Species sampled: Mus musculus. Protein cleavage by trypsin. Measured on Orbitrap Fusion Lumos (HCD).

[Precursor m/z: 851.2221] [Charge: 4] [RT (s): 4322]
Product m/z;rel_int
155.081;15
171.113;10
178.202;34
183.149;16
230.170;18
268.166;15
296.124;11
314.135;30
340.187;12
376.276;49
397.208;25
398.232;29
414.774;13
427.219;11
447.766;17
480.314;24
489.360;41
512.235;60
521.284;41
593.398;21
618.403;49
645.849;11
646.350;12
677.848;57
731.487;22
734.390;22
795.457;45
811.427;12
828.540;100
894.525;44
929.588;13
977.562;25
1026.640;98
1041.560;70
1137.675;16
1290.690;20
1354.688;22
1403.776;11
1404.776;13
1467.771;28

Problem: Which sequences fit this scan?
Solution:
- [TMT6plex]-IHISDVM[Oxidation]PTDLPGLEDLGVQPTPLELK[TMT6plex]: 99%

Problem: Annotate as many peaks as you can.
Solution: 155.081 -> int(PG); 171.113 -> int(GL); 230.170 -> tag ion; 268.166 -> int(LPG); 296.124 -> int(PTD-H2O); 314.135 -> int(PTD); 340.187 -> int(PLE); 376.276 -> y1; 397.208 -> int(PGLE); 398.232 -> b5^2; 414.774 -> y5^2; 427.219 -> int(PTDL); 447.766 -> b6^2; 480.314 -> b2; 489.360 -> y2; 512.235 -> int(PGLED); 521.284 -> b7^2; 593.398 -> b3; 618.403 -> y3; 677.848 -> b10^2; 731.487 -> y4; 734.390 -> b11^2; 795.457 -> b5; 811.427 -> b13^2; 828.540 -> y5; 894.525 -> b6; 929.588 -> y6; 977.562 -> b7-CH4SO; 1026.640 -> y7; 1041.560 -> b7; 1137.675 -> y8-NH3; 1290.690 -> b10-CH4SO; 1354.688 -> b10; 1403.776 -> b11-CH4SO; 1404.776 -> b11-CH4SO+i; 1467.771 -> b11